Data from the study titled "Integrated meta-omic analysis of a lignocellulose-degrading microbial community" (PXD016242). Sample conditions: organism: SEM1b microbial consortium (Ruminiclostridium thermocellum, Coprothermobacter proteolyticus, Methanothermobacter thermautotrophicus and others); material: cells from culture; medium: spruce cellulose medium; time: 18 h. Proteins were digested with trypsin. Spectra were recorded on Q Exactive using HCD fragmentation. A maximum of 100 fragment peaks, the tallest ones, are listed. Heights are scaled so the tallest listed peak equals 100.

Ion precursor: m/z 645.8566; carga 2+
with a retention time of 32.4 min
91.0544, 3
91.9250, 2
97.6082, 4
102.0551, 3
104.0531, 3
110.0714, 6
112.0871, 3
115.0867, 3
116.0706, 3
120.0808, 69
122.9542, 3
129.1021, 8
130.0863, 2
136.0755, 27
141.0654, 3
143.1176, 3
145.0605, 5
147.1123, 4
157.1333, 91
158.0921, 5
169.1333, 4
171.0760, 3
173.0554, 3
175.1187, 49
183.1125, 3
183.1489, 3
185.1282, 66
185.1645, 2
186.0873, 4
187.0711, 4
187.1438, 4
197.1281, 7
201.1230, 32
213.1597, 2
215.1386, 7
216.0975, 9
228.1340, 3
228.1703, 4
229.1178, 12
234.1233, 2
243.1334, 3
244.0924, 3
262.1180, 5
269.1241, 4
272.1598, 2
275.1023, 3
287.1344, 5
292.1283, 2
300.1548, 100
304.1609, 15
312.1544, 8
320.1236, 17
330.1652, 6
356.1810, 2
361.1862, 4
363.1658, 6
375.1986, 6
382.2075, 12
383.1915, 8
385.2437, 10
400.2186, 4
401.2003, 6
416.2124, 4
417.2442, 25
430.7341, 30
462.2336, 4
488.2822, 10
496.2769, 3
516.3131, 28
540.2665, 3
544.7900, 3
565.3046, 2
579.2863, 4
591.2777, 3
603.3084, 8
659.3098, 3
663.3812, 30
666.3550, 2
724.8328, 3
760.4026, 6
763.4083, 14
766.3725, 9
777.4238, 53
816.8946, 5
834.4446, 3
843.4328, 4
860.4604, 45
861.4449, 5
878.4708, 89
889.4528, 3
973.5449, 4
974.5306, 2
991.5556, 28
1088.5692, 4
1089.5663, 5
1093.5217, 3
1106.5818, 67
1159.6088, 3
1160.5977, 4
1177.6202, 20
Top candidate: LADLTNFVIER - 0.99
PTMs: none | Cleavages seen: 10 of 10 | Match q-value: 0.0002
Identified fragments: 102.0551 imm. E, 112.0871 imm. R-NH3, 120.0808 imm. F, 157.1333 a2, 158.0921 y1-NH3, 175.1187 y1, 185.1282 b2, 185.1645 VI-CO internal, 187.0711 AD internal, 187.1438 LT-CO internal, 197.1281 LT-H2O internal, 201.1230 DL-CO internal, 213.1597 VI internal, 215.1386 LT internal, 216.0975 TN internal, 229.1178 DL internal, 234.1233 NF-CO internal, 243.1334 IE internal, 262.1180 NF internal, 272.1598 a3, 287.1344 y2-NH3, 300.1548 b3, 304.1609 y2, 312.1544 DLT-H2O internal, 330.1652 DLT internal, 361.1862 NFV internal, 363.1658 TNF internal, 400.2186 y3-NH3, 401.2003 ADLT internal, 417.2442 y3, 430.7341 y7-H2O^2, 462.2336 TNFV internal, 496.2769 y8^2, 516.3131 y4, 544.7900 y9-H2O^2, 663.3812 y5, 760.4026 y6-NH3, 777.4238 y6, 860.4604 y7-H2O, 861.4449 y7-NH3, 878.4708 y7, 973.5449 y8-H2O, 974.5306 y8-NH3, 991.5556 y8, 1088.5692 y9-H2O, 1089.5663 y9-H2O iso1, 1106.5818 y9, 1159.6088 y10-H2O, 1160.5977 y10-NH3, 1177.6202 y10
Probably co-isolated: DGFLPPTINYR, charge 2, m/z 646.83; its peaks: 173.0554 b2, 320.1236 b3, 565.3046 y4, 666.3550 y5, 763.4083 y6